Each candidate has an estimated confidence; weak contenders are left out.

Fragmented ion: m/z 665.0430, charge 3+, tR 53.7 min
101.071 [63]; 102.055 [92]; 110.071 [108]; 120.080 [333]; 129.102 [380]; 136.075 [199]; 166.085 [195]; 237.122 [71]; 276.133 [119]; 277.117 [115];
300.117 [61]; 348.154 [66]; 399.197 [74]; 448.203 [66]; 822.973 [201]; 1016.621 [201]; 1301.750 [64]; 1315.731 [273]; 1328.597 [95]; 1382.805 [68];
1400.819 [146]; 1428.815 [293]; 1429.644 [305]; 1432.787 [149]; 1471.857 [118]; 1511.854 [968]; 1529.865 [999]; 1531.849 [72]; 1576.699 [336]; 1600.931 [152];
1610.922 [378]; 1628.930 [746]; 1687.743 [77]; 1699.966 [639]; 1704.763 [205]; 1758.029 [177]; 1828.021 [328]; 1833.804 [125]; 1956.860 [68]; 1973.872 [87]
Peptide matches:
  IDKRKYLVPSDITVAQF - 0.90
Formula: C92H149N23O26
Calculated mass: 1992.1044 Da
Mass error: +1.4 ppm
Matched intensity: 68%
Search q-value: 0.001
Taxon: Bos taurus
Measured neutral mass: 1992.107 Da
Labelled peaks:
1529.865,b13
1511.854,b13-H2O
1628.930,b14
1699.966,b15
1610.922,b14-H2O
120.080,immonium F
1828.021,b16
1428.815,b12
1315.731,b11
1016.621,b8
136.075,immonium Y
166.085,y1
1600.931,a14
1400.819,a12
276.133,y2-H2O
277.117,y2-NH3
348.154,y3-NH3
101.071,immonium Q
300.117,internal PSD

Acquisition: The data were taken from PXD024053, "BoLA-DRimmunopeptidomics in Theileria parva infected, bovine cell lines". The origin of the sample is Bos taurus. Peptides analyzed as is, no protease digest.